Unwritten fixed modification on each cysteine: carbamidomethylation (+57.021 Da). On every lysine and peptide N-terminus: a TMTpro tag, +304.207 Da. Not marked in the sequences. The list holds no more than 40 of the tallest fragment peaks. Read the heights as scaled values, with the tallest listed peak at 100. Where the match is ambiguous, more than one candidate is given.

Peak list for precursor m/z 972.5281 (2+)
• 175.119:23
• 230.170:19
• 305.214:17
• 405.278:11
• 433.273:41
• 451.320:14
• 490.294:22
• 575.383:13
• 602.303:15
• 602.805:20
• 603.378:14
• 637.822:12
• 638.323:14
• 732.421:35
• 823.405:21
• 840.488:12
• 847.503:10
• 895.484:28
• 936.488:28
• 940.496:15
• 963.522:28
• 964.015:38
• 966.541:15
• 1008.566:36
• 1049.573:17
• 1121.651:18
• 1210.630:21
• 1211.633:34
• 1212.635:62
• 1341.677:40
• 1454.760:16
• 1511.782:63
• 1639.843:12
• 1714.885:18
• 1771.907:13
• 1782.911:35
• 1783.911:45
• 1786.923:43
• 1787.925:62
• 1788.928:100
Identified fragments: 175.12 -> y1 +R, 823.41 -> y7, 936.49 -> y8 +L, 1049.57 -> y9 +I, 1212.64 -> y10 +Y, 1341.68 -> y11 +E, 1454.76 -> y12 +I, 1511.78 -> y13 +G, 433.27 -> b1 +Q, 490.29 -> b2 +G, 603.38 -> b3 +I, 732.42 -> b4 +E, 895.48 -> b5 +Y, 1008.57 -> b6 +I, 1121.65 -> b7 +L, 405.28 -> a1, 575.38 -> a3, 963.52 -> parent-H2O 2+, 964.02 -> parent-NH3 2+, 305.21 -> intact tag
Candidate: QGIEYILSNQGYVR (confidence 99%)
Molecular formula: C81[13C]7H139N21[15N]2O26; Theoretical neutral mass: 1943.0437 Da; Precursor mass error: -1.1 ppm; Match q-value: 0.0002; From protein: Inverted formin-2 (INF2, Q27J81); Residues: 113-126

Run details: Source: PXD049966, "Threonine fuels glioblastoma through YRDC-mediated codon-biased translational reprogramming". The sample originates from Homo sapiens. The study asks how threonine and the tRNA t6A-modifying enzyme YRDC support elevated translation in glioblastoma stem cells. Proteomes of patient-derived glioblastoma stem cells grown in control or threonine-altered medium were compared using multiplexed TMTpro labelling. Sample details: strain: GSC456; material: glioblastoma stem cells; health: glioblastoma; fraction: 04. Peptides were produced with trypsin as the protease. Fragmentation: HCD; instrument: Orbitrap Fusion Lumos.